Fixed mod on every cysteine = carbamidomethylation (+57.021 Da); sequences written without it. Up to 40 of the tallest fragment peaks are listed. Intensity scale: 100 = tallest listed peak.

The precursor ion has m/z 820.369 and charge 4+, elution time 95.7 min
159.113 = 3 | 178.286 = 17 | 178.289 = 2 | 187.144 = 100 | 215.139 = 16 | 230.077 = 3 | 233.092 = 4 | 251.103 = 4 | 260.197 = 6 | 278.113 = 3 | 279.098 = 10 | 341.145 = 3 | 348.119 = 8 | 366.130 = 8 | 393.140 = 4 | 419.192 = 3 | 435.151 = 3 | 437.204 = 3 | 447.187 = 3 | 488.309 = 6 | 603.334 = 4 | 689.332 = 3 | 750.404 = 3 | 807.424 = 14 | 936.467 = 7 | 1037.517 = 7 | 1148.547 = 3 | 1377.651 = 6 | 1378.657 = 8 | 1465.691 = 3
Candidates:
#1 DAEM[+15.9949]LDEYLHSADWFDAM[+15.9949]LFDATDAILK [60%]
Fragment assignments:
y3++: 187.14
y2+: 260.20
int. DAM[+15.9949]L: 447.19
y20++: 1148.55

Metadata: Species sampled: Escherichia coli. Sample conditions: run type: fraction series; strain: K12; material: affinity pull-down eluate from cell lysate; genotype: SPA-tagged nusG; treatment: anti-FLAG pull-down, bait NusG; extract: sulfo-SDA crosslinked tryptic peptides, peptide size exclusion fraction; fraction: SEC fraction 06. Enzyme used for proteolysis: trypsin. Source instrument: Orbitrap Fusion Lumos.